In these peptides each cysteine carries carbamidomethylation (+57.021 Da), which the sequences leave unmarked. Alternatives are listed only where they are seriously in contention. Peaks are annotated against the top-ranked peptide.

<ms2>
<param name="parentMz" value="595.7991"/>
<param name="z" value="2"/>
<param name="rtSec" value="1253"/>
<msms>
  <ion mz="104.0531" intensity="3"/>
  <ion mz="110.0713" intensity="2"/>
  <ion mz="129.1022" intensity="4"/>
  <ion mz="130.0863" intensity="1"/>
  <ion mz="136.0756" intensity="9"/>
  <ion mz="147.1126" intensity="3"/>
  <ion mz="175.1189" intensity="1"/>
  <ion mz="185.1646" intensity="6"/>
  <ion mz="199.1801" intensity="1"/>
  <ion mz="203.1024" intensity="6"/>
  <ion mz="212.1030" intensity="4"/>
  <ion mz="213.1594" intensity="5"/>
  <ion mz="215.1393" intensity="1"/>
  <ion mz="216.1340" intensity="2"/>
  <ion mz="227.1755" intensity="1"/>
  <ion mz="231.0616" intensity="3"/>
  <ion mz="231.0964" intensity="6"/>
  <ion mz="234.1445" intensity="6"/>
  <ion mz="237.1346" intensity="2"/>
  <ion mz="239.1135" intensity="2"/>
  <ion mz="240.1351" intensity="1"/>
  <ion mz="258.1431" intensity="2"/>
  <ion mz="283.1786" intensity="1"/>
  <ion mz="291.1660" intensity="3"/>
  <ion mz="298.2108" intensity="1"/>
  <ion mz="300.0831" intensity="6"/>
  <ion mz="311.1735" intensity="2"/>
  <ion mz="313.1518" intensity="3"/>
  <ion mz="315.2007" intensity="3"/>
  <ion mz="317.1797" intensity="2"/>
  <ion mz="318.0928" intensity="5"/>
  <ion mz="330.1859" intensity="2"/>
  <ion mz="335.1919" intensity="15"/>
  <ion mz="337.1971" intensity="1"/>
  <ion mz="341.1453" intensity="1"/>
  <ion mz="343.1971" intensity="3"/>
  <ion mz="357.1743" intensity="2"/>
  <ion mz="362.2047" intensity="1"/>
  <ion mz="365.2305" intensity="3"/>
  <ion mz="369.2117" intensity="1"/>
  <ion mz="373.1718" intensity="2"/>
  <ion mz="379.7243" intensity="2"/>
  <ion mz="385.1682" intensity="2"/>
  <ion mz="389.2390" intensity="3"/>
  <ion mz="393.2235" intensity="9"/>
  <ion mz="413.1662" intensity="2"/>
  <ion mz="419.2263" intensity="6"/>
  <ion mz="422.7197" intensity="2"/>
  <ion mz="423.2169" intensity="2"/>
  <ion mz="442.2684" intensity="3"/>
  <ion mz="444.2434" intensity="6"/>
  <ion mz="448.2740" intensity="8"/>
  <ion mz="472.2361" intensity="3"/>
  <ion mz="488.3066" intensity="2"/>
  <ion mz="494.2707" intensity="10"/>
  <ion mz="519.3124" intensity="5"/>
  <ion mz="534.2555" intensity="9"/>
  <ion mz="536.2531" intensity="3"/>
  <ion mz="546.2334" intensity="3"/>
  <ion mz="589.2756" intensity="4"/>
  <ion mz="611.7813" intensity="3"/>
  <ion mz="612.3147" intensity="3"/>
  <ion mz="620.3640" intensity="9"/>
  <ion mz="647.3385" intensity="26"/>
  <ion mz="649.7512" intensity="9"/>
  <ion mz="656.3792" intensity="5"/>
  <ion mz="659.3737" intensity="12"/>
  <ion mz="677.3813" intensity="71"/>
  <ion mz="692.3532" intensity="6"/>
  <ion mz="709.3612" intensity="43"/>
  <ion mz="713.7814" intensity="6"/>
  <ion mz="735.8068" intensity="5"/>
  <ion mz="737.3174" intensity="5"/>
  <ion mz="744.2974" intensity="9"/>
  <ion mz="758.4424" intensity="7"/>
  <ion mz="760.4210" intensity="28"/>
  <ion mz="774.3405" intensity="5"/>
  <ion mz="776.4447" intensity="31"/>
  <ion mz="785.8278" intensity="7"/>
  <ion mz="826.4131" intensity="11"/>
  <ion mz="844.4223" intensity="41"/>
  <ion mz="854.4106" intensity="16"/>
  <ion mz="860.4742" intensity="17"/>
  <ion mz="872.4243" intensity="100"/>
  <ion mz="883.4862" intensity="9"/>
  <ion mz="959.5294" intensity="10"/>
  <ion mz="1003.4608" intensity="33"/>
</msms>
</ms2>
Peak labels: {"y1-H2O": 129.10, "y1-NH3": 130.09, "y1": 147.11, "y2-H2O": 216.13, "b2": 231.06, "y2": 234.14, "y3": 291.17, "b3-H2O": 300.08, "b3": 318.09, "y4": 362.20, "b4-H2O": 413.17, "y5": 419.23, "y6": 534.26, "y7": 647.34, "y8": 760.42}
Sequence: DDSIILDGAGSK
Posterior probability: 0.90
Close rivals: none in contention
PTMs: none | Theoretical neutral mass: 1189.5826 Da | Mass error: +0.8 ppm | Matched intensity: 14% | Bond coverage: 10 of 11 | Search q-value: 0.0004

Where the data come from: The sample originates from Polytomella sp. SAG 198.80. Experimental condition: strain: SAG 198.80; material: cells; medium: HBP medium with butyrate (1 gC/L); time: exponential growth phase. The protein sample was treated with trypsin for digestion. Data were collected on Q Exactive HF.